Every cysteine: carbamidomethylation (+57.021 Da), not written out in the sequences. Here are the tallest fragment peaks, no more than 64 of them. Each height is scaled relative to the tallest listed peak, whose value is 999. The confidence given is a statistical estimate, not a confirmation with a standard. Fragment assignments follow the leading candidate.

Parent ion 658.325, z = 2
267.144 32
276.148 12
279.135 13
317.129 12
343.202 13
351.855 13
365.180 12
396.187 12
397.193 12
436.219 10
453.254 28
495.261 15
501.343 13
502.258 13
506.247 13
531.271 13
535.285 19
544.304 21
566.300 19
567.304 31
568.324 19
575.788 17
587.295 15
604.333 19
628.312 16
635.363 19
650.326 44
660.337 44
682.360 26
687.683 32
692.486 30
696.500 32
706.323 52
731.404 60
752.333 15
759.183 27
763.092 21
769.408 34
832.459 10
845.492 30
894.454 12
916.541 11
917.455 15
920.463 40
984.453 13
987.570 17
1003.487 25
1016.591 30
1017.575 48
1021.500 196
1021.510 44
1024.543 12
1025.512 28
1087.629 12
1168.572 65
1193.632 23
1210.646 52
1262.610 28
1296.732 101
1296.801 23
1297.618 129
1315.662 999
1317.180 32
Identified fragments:
ion	m/z
y4	506.247
y6	706.323
y7	920.463
y8	1021.510
y9	1168.572
b3	396.187
y8-H2O	1003.487
y8-H2O++	502.258
y9-H2O++	575.788
b6-NH3++	397.193
Possible peptides:
#1 FFTK[+86.0368]AETEEK 40%
Precursor neutral mass: 1314.635 Da

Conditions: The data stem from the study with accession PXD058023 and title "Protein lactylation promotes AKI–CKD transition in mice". organism=Mus musculus. The sample: material: kidney. Digestion protease: trypsin. Instrument | timsTOF Pro. The peak lists were processed by MaxQuant, which moves fragments of known charge to their 1+ m/z.